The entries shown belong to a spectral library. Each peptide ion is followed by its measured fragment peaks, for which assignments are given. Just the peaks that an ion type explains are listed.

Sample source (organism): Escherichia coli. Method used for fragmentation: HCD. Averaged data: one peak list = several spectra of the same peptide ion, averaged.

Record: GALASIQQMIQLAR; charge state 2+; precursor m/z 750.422
104.054	58	Imm-M
159.077	64	AS internal
173.130	85	SI-CO internal
175.120	334	y1
201.125	121	SI internal
246.158	166	y2
285.194	92	a4
311.174	267	SIQ-H2O internal
313.190	149	b4
329.185	70	SIQ internal
359.245	143	y3
372.227	58	a5
382.211	148	b5-H2O
400.222	137	b5
487.303	294	y4
495.298	94	b6-H2O
600.388	229	y5
731.429	324	y6
842.469	101	y7-NH3
859.488	526	y7
970.523	179	y8-NH3
987.547	999	y8
1100.632	351	y9
1170.639	73	y10-NH3
1187.665	691	y10
1258.703	245	y11
Estimated probability: 0.99